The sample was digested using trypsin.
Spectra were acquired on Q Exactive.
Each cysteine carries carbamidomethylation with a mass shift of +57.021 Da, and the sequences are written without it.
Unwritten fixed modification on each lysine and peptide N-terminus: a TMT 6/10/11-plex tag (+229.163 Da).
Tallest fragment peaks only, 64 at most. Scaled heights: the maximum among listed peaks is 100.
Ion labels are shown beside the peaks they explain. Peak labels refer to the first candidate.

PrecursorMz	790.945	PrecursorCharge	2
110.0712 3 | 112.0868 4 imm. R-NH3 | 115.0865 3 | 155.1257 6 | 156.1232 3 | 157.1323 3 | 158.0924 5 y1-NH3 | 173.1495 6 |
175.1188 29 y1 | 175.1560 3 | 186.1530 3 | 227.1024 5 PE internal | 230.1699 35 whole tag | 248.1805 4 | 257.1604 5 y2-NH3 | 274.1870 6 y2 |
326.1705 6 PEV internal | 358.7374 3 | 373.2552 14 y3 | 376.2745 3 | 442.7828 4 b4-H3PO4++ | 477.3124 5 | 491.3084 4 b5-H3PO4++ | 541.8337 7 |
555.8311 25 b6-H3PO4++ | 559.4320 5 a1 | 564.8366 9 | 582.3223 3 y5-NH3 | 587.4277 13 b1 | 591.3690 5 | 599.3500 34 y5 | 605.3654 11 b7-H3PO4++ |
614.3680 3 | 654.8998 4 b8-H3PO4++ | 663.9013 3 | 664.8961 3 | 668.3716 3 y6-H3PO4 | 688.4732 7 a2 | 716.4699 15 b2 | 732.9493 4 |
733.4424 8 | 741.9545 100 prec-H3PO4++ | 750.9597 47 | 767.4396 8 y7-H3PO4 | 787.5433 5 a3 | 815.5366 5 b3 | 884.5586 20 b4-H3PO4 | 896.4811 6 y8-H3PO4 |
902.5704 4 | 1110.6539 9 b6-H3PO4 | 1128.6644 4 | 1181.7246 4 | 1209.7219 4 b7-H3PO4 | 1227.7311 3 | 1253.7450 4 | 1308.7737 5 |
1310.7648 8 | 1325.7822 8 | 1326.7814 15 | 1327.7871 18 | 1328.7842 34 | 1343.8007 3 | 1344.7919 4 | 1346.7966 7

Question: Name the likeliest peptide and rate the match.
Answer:
1) KEVS[+79.9663]PEVVR	99%

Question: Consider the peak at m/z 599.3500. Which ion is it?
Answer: The m/z 599.3500 peak is y5, meaning the last 5 residues (PEVVR), charge 1+.

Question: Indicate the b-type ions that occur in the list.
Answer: b1, b2 and b3.

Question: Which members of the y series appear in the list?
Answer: y1, y2, y3 and y5.